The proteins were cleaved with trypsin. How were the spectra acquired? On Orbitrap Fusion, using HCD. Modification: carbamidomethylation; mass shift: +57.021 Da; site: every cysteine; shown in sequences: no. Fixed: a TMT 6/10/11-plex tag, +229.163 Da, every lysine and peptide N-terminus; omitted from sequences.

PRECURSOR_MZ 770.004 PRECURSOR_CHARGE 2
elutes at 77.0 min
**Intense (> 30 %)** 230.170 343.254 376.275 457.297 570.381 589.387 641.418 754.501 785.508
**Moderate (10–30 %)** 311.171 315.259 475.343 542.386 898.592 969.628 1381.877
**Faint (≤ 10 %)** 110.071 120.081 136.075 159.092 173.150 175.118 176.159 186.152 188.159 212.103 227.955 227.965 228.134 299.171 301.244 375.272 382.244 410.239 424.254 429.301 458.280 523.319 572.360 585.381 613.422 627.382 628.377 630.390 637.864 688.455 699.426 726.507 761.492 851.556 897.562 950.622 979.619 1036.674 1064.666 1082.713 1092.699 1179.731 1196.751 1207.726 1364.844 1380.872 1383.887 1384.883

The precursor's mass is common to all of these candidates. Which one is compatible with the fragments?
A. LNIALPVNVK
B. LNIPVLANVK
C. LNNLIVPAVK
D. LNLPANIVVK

Answer: A
Matches (b and y ions) = 17 for A, 11 for B, 7 for C and 9 for D.

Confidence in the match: confident, 99%
Labelled peaks:
376.275,y1
475.343,y2
589.387,y3
688.455,y4
785.508,y5
898.592,y6
969.628,y7
1082.713,y8
1196.751,y9
343.254,b1
457.297,b2
570.381,b3
641.418,b4
754.501,b5
851.556,b6
950.622,b7
1064.666,b8
572.360,y3-NH3
1179.731,y9-NH3
315.259,a1
429.301,a2
542.386,a3
613.422,a4
726.507,a5
1036.674,a8
761.492,p-NH3++
228.134,int NI
299.171,int NIA
311.171,int PVN
410.239,int PVNV
424.254,int LPVN
230.170,cleaved tag